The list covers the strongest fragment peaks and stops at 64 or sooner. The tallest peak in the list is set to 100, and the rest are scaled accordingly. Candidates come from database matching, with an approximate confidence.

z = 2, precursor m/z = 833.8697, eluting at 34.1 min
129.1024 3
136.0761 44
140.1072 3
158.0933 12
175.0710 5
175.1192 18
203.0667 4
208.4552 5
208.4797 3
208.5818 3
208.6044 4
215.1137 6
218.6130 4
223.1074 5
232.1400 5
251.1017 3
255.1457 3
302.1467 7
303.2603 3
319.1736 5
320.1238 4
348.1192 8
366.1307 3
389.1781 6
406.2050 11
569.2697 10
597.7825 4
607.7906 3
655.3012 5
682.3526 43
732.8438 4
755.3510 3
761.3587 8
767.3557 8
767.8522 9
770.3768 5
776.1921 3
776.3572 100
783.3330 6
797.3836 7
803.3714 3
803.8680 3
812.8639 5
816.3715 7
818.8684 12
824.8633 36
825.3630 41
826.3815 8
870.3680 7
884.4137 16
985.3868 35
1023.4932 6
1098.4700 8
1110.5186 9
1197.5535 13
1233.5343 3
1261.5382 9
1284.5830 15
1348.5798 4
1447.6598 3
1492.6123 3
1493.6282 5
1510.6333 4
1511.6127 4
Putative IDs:
  DSYSSSRSDLYSSGR (99%)
Chemical formula: C67H103N21O29
Error: +1.1 ppm
Matched intensity: 83%
Backbone bonds with an ion: 12 of 14
Species: Homo sapiens
Precursor neutral mass: 1665.725 Da
Assigned peaks:
136.0761,Y immonium
158.0933,y1-17
175.0710,a2
175.1192,y1
203.0667,b2
215.1137,y2-17
223.1074,internal SY-28
232.1400,y2
251.1017,internal SY
302.1467,y3-17
319.1736,y3
348.1192,b3-18
366.1307,b3
389.1781,y4-17
406.2050,y4
569.2697,y5
607.7906,y11(2+)
682.3526,y6
732.8438,y13(2+)
767.3557,y14-18(2+)
767.8522,y14-17(2+)
776.3572,y14(2+)
783.3330,b7
797.3836,y7
824.8633,precursor-18(2+)
825.3630,precursor-17(2+)
870.3680,b8
884.4137,y8
985.3868,b9
1023.4932,y9-17
1098.4700,b10
1110.5186,y10-17
1197.5535,y11-17
1233.5343,a11
1261.5382,b11
1284.5830,y12-17
1348.5798,b12
1447.6598,y13-17
1492.6123,b14
1493.6282,b14 13C

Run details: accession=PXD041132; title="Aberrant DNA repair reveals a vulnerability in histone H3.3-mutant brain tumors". The sample was sourced from Homo sapiens. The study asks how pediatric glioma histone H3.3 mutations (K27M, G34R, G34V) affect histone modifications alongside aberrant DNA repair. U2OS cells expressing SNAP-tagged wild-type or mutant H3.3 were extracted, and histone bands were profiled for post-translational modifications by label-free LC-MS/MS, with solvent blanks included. Sample conditions: strain: U2OS; material: cells (histone gel bands from total extract). Protease for the digest: trypsin. Instrument: Q Exactive HF, HCD.